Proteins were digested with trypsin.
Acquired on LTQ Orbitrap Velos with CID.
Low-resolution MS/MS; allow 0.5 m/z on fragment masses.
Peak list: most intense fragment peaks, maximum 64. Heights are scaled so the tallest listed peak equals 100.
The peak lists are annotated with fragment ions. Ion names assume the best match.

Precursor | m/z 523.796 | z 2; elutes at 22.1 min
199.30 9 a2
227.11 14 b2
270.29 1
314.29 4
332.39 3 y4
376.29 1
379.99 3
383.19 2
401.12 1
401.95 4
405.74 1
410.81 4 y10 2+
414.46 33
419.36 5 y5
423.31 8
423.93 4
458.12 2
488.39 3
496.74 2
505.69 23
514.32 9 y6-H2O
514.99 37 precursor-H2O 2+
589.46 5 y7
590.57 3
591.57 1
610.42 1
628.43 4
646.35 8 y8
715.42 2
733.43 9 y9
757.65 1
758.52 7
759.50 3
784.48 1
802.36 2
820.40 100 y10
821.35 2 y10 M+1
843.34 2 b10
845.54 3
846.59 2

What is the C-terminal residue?
That is lysine (K).

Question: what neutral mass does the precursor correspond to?
1045.577 Da. Working: subtract the proton mass 1.00728 from the m/z, then multiply by 2.

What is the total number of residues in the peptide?
12 residues in total.

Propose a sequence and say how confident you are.
  LISSGGLSGAGK: 99%

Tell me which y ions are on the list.
y4, y5, y7, y8, y9 and y10.

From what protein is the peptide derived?
SPX domain-containing protein (BN1723_014426, A0A0G4MA95), residues 517 to 528; it is shared, with other genes numbering 4.